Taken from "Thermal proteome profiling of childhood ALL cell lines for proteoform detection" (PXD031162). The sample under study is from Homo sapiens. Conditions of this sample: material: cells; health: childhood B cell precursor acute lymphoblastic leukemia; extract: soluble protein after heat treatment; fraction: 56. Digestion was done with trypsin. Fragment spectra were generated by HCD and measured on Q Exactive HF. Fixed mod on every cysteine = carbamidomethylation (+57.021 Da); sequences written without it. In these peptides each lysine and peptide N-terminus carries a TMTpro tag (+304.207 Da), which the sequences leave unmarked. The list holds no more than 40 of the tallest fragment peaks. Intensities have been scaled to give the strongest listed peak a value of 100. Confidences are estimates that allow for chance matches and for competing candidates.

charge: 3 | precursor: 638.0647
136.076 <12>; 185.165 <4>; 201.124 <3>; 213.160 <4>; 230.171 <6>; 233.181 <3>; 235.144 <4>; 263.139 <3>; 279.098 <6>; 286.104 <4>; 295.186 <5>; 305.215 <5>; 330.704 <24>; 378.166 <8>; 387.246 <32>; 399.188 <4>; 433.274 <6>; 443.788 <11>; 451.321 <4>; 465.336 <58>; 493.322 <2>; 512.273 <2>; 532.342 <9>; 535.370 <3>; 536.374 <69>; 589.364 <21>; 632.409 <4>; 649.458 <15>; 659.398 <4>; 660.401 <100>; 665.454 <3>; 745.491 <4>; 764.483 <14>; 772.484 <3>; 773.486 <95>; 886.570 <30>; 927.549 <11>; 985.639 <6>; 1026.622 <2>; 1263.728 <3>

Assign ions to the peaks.
451.321 y1 +K
665.454 y3 +LT
927.549 y5 +FD
1026.622 y6 +V
433.274 b2 +GA
532.342 b3 +V
589.364 b4 +G
660.401 b5 +A
773.486 b6 +L
886.570 b7 +L
985.639 b8 +V
632.409 a5
745.491 a6
185.165 internal LV-CO
213.160 internal LV
305.215 whole tag

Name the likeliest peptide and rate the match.
GAVGALLVFDLTK (almost certain)

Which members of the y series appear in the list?
y1, y3, y5 and y6.

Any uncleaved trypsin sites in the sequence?
No, none.